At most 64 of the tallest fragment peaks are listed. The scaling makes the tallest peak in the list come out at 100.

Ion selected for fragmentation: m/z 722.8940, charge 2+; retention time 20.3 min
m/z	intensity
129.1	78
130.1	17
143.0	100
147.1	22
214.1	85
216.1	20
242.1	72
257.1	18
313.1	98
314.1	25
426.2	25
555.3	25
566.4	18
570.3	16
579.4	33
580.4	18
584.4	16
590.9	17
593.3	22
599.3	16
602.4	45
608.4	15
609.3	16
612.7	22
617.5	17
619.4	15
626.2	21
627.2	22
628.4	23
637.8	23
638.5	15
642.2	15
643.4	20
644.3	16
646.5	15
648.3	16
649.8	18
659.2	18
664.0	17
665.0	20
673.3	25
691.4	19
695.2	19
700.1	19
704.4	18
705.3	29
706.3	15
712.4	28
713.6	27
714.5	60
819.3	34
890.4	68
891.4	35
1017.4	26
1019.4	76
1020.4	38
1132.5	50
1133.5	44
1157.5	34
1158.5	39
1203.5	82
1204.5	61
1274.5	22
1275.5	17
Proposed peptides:
#1 (+57.02)-IAALEASNSQQKK (prob. 0.75)
Precursor neutral mass: 1443.773 Da
Explained peaks:
129.1,y1-18
143.0,a1
147.1,y1
214.1,a2
242.1,b2
257.1,y2-18
313.1,b3
426.2,b4
555.3,b5
602.4,y11(2+)
626.2,b6
637.8,y12(2+)
649.8,b12(2+)
695.2,b7-18
819.3,y7
890.4,y8
891.4,y8 M+1
1019.4,y9
1020.4,y9 M+1
1132.5,y10
1133.5,y10 M+1
1203.5,y11
1204.5,y11 M+1
1274.5,y12
1275.5,y12 M+1

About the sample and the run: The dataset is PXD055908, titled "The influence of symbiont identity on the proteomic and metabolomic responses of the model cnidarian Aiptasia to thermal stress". The analysed material came from Exaiptasia diaphana. Experimental condition: material: host tissue fraction (symbionts removed). Enzymatic digestion was performed using trypsin. The instrument in this experiment was Orbitrap Fusion Lumos; ions were fragmented by HCD. Fragments were measured at unit resolution, so match them within 0.5 m/z.